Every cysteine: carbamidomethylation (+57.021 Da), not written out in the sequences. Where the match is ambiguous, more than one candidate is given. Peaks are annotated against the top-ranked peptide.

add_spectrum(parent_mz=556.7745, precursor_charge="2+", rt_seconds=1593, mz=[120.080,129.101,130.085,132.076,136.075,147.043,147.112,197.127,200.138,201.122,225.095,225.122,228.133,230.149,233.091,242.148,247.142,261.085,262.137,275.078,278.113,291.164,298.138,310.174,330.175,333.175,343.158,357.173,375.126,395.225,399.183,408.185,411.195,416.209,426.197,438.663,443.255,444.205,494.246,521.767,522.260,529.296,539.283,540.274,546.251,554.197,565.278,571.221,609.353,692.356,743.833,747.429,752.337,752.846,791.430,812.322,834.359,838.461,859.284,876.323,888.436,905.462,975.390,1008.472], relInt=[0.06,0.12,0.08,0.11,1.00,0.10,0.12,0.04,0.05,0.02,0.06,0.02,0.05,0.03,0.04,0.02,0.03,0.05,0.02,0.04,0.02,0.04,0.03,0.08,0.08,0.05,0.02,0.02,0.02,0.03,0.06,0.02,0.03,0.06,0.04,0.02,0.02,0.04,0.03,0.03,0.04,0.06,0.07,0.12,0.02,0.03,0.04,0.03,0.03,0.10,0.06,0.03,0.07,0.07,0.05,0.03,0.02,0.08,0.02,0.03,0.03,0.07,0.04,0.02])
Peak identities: 120.080 [imm. F], 129.101 [y1-H2O], 130.085 [y1-NH3], 147.112 [y1], 275.078 [b2], 395.225 [y3], 609.353 [y5], 838.461 [y8]
Suggested sequence: NCGTATITFK (fairly confident, 90%)
Molecular formula: C47H77N13O16S
Calculated mass: 1111.5332 Da
Error: +1.1 ppm
Intensity explained: 14%
Cleavages seen: 4 of 9
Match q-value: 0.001
Species: Caenorhabditis elegans
Precursor neutral mass: 1111.534 Da
Order taken from the database: N1-C2, G3-A5, T6-I7, T8-F9

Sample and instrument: Material from Caenorhabditis elegans was analysed. Sample conditions: material: embryos; treatment: heat stress (26 °C); extract: GFP-Trap immunoprecipitation. Digestion of the proteins employed trypsin. Acquisition details: instrument Orbitrap Exploris 480, fragmentation HCD.